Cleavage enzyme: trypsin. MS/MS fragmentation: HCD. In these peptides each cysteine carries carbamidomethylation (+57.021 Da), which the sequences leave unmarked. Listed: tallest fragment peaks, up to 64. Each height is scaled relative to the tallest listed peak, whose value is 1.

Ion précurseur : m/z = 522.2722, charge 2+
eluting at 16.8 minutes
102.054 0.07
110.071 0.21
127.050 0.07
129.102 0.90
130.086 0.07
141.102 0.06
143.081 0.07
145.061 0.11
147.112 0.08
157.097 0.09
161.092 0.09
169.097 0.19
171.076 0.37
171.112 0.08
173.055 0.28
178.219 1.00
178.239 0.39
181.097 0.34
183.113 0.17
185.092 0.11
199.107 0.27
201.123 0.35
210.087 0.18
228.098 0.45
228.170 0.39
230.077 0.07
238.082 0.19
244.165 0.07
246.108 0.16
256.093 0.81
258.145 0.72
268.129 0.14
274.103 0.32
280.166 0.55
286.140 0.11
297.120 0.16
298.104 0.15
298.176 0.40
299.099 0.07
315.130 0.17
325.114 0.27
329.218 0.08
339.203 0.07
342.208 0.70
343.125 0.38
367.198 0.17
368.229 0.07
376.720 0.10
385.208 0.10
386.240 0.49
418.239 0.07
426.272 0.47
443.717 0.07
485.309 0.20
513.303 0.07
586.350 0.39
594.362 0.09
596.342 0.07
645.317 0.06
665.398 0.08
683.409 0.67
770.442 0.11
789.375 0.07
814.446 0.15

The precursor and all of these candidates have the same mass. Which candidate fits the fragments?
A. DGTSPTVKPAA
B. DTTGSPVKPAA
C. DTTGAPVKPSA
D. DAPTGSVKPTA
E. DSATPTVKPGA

Answer: A
Tally of matched b and y ions: 10 for A, 4 for B, 0 for C, 0 for D and 2 for E.

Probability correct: 0.99
What each peak is: 143.081 = y2-18, 145.061 = a2, 161.092 = y2, 173.055 = b2, 246.108 = a3, 256.093 = b3-18, 258.145 = y3, 268.129 = int. TSP-18, 274.103 = b3, 280.166 = int. PTV-18, 286.140 = int. TSP, 298.176 = int. PTV, 329.218 = int. TVK, 342.208 = y7^2, 343.125 = b4-18, 368.229 = y4-18, 376.720 = y8-18^2, 385.208 = int. SPTV, 386.240 = y4, 426.272 = int. PTVK, 485.309 = y5, 586.350 = y6, 594.362 = int. PTVKPA, 665.398 = y7-18, 683.409 = y7, 770.442 = y8